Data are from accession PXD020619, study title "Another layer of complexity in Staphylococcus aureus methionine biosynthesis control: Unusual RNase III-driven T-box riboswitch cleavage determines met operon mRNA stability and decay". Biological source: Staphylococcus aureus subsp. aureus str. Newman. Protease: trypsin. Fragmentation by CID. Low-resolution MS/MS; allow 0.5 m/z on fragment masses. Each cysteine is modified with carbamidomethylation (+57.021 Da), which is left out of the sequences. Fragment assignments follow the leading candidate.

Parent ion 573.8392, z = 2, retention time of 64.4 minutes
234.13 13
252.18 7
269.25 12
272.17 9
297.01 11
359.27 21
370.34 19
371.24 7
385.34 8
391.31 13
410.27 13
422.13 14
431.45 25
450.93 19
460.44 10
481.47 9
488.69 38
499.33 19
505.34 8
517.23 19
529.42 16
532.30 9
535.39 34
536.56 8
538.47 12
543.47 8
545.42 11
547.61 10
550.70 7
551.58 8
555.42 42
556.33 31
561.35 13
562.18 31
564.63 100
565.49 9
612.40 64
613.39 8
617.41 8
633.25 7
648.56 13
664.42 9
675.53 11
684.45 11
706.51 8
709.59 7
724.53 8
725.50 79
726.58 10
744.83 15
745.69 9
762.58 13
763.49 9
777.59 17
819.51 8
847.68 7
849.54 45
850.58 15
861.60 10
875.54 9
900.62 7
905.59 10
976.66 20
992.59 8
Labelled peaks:
ion	m/z
y4+	370.34
y5+ +E	499.33
y6+ +I	612.40
y7+ +I	725.50
y8+ +K[+8.0142]	861.60
y8++	431.45
y9+ +D	976.66
y9++	488.69
y10++ +I	545.42
b5+	535.39
b6+ +I	648.56
b7+ +E	777.59
b9+ +GA	905.59
b10+ +S	992.59
p-H2O++	564.63
b5+ iso1	536.56
y6+ iso1	613.39
y7+ iso1	726.58
Candidates, best first:
#1 GIDK[+8.0142]IIEGASK[+8.0142], 0.99
Modifications: a heavy SILAC label on K4 and a heavy SILAC label on K11
Cleavages seen: 9 of 10
Taxon: Staphylococcus aureus
Precursor neutral mass: 1145.664 Da